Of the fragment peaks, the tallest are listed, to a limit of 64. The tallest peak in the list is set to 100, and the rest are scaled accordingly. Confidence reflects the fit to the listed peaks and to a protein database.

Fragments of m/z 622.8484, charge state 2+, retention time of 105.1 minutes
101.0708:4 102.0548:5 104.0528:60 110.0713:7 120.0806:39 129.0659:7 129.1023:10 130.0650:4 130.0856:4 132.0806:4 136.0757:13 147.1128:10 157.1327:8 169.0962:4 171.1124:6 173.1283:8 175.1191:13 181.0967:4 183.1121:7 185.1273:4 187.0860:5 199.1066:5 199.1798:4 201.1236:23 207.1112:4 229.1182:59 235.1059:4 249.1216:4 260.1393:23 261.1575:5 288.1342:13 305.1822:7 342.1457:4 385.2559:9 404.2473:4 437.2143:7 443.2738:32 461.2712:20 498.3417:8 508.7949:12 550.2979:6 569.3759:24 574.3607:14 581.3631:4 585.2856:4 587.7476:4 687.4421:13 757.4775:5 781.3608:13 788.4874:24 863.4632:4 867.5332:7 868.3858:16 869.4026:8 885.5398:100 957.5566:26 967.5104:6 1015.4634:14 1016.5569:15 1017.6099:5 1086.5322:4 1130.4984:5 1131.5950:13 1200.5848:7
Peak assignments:
y(1) 147.1128
y(3) 305.1822
y(4) 404.2473
y(5) 461.2712
y(6) 574.3607
y(7) 687.4421
y(8) 788.4874
y(9) 885.5398
y(9)^2+ 443.2738
y(10)^2+ 508.7949
b(2) 229.1182
y(1)-H2O 129.1023
y(1)-NH3 130.0856
y(9)-H2O 867.5332
b(3)-H2O 342.1457
a(2) 201.1236
int(IG) 171.1124
int(PT-H2O) 181.0967
int(PT) 199.1066
int(PTLIGV) 581.3631
immonium M 104.0528
Top hit: LDMPTLIGVGTK, probability 99%
Precursor mass error: -1.9 ppm
Backbone bonds with an ion: 9 of 11
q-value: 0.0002
Order not shown by the fragments: L1-D2, G10-T11
Further peaks fit a co-eluting peptide: LLDHLTTYENVALPLR/3 at m/z 623.35, with y(1) 175.1191, y(3) 385.2559, y(4) 498.3417, y(5) 569.3759, b(10) 1200.5848

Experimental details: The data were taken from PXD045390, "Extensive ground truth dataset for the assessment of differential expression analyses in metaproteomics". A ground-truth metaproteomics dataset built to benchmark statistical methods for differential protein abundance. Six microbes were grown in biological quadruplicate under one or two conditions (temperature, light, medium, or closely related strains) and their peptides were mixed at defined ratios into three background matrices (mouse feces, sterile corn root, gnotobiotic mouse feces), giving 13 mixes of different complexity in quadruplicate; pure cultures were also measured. The digestion used trypsin. Acquired on Orbitrap Exploris 480 with HCD.